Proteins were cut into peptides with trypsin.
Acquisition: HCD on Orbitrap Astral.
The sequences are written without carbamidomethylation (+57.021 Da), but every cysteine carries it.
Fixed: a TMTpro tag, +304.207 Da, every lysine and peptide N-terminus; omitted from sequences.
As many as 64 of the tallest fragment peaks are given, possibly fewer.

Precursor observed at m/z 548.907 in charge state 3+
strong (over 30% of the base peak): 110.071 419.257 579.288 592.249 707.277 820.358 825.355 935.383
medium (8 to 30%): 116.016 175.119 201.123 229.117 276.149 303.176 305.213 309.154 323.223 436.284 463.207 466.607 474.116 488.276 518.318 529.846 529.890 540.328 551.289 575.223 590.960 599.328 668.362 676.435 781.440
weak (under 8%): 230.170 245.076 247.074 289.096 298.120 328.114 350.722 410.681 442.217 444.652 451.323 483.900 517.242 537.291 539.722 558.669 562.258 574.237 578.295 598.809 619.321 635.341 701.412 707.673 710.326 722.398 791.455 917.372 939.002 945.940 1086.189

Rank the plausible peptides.
NCMDIDECQR (confidence 99%)

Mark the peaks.
175.12 = y1, 303.18 = y2, 463.21 = y3, 592.25 = y4, 707.28 = y5, 820.36 = y6, 410.68 = y6^2, 935.38 = y7, 419.26 = b1, 579.29 = b2, 710.33 = b3, 825.36 = b4, 574.24 = y4-18, 575.22 = y4-17, 917.37 = y7-18, 562.26 = b2-17, 551.29 = a2, 201.12 = internal DI-28, 229.12 = internal DI, 245.08 = internal DE, 247.07 = internal MD, 289.10 = internal CQ, 305.21 = cleaved tag

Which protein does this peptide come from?
Fibrillin-1 (FBN1, P35555), residues 1110 to 1119.

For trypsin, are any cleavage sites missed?
No missed cleavages.

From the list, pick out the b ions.
b1, b2, b3 and b4.

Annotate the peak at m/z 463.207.
Peak m/z 463.207 -> y3: the last 3 residues (CQR), charge 1+.